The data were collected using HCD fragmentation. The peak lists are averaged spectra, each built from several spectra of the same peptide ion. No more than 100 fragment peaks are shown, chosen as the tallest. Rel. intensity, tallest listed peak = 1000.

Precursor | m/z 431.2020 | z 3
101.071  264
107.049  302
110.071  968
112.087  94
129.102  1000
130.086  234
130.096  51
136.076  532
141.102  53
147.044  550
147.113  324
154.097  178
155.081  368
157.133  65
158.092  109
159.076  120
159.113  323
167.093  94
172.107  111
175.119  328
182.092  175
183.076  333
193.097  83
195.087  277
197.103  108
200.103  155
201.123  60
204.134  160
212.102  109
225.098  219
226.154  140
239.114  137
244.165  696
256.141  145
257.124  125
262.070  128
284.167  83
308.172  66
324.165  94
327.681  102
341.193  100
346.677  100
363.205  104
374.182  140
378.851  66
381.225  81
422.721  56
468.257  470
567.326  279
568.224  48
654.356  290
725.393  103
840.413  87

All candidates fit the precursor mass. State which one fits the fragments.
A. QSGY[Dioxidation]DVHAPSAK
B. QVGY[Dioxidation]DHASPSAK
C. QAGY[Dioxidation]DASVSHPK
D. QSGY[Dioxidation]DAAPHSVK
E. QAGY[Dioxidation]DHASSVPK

C

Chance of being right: 99%
Fragment annotation:
101.07: a1
110.07: immonium H
129.10: y1-18
130.09: y1-17
136.08: immonium Y
147.11: y1
159.08: int. AS
172.11: a2
182.09: b2-18
183.08: b2-17
197.10: int. SH-28
200.10: b2
225.10: int. SH
226.15: y2-18
239.11: b3-18
244.17: y2
257.12: b3
284.17: y5^2
324.17: int. VSH
327.68: y6^2
363.21: y7^2
381.23: y3
468.26: y4
567.33: y5
654.36: y6
725.39: y7
840.41: y8